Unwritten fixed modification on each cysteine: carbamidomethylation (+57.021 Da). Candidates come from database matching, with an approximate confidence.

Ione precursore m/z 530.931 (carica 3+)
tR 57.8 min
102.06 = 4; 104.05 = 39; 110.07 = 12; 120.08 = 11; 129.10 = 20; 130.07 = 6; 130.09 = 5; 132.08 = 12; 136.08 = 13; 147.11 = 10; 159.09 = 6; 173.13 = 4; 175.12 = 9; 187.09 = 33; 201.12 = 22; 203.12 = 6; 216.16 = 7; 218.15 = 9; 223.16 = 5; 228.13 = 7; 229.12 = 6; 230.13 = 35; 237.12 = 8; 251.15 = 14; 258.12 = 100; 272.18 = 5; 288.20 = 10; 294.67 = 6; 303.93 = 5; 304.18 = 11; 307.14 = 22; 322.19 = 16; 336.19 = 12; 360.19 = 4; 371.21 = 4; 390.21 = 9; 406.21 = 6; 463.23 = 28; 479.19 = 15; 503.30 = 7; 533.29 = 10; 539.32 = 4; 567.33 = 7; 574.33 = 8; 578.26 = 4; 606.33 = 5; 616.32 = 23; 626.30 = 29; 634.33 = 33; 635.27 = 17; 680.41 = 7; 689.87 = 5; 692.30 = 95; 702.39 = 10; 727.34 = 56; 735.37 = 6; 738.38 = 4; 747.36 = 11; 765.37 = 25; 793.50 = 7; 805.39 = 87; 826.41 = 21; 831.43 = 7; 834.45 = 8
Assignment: HLAPGGTMVTYGGMAK
Posterior probability: 0.99
Modifications: none | Chemical formula: C69H111N19O20S2 | Calculated monoisotopic mass: 1589.7694 Da | Bonds covered: 11 of 15 | Measured neutral mass: 1589.771 Da
Peak identities: imm(M) = 104.05, imm(H) = 110.07, y1-H2O = 129.10, y1-NH3 = 130.09, imm(Y) = 136.08, y1 = 147.11, y2-NH3 = 201.12, y2 = 218.15, a2 = 223.16, b2 = 251.15, b3-H2O = 304.18, b3 = 322.19, y4 = 406.21, y5 = 463.23, b6 = 533.29, y12-NH3++ = 578.26, b7-H2O = 616.32, y6 = 626.30, b7 = 634.33, y7 = 727.34, b8-H2O = 747.36, b8 = 765.37, y8 = 826.41
Probably mixed in: AWIGGVGDCK, charge 2, m/z 531.76; its peaks: b2 = 258.12, y2 = 307.14, b3 = 371.21, y4 = 479.19, y7 = 692.30, y8 = 805.39

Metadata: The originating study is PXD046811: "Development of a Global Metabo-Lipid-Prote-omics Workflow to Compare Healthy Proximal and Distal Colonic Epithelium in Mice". Species of origin: Mus musculus. The peptides result from digestion with trypsin. The instrument was Q Exactive HF-X, and the fragmentation method was HCD.